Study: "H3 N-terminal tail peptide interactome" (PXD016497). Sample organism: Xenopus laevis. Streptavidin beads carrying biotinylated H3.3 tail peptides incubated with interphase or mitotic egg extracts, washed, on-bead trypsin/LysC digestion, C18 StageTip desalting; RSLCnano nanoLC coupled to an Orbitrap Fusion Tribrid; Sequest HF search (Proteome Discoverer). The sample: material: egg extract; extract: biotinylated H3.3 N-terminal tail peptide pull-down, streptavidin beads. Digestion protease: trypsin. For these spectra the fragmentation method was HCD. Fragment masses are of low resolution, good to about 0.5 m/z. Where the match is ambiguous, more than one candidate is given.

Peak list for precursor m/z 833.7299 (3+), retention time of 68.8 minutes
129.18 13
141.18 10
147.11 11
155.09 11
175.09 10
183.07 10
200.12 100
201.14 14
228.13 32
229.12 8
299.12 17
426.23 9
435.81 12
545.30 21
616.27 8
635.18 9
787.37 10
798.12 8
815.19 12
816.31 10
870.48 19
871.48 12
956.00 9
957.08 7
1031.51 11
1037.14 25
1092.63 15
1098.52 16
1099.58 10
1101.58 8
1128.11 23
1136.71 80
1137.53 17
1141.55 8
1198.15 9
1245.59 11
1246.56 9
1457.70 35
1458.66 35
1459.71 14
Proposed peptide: NIAQYNSNHPDFPMPIDQLER - 99%
Mods: none
Monoisotopic mass: 2498.1649 Da
Mass error: +1.2 ppm
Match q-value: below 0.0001
Labelled peaks: 175.09 y1 | 200.12 a2 | 228.13 b2 | 299.12 b3 | 435.81 y7^2 | 545.30 y4 | 798.12 y13^2 | 815.19 b14^2 | 870.48 y7 | 871.48 y7 isotope | 1037.14 y17^2 | 1098.52 y9 | 1099.58 y9 isotope | 1136.71 y19^2 | 1245.59 y10 | 1246.56 y10 isotope | 1457.70 y12 | 1458.66 y12 isotope